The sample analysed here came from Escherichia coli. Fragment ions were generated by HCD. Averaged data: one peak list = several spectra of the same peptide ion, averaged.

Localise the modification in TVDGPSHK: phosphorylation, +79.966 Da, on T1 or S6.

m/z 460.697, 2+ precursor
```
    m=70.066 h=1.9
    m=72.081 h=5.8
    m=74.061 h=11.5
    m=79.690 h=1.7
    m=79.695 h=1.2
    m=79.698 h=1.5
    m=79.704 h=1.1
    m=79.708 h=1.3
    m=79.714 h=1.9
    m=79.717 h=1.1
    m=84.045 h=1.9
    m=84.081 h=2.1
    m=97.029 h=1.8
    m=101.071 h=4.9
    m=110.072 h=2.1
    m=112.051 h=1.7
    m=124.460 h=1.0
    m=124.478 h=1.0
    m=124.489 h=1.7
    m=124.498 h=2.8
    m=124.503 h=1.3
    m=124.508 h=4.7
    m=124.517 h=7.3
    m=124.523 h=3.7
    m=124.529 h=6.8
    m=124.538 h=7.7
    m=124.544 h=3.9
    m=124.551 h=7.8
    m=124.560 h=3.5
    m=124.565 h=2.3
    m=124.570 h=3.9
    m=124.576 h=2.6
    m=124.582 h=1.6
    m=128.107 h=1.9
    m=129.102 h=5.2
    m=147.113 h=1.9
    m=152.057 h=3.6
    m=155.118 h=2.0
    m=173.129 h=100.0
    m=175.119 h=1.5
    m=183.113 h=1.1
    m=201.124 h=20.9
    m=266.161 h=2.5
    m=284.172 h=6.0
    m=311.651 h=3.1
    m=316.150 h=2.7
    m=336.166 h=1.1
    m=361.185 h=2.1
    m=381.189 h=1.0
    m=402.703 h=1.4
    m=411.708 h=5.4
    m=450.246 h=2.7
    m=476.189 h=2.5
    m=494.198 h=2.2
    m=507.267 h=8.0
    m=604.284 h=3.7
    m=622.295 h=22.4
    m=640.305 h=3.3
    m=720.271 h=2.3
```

The location is S6: TVDGPS[Phospho]HK. On the basis of b2 at 201.124, b3 at 316.150 and y6 at 720.271, the site that fits is S6, not T1.

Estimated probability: 99%
What each peak is:
  147.11 y1
  284.17 y2
  720.27 y6
  201.12 b2
  316.15 b3
  129.10 y1-H2O
  266.16 y2-H2O
  450.25 y4-H3PO4
  507.27 y5-H3PO4
  622.30 y6-H3PO4
  311.65 y6-H3PO4(2+)
  361.19 y7-H3PO4(2+)
  183.11 b2-H2O
  74.06 a1
  173.13 a2
  411.71 prec-H3PO4(2+)
  70.07 P immonium
  72.08 V immonium
  84.08 K-NH3 immonium
  110.07 H immonium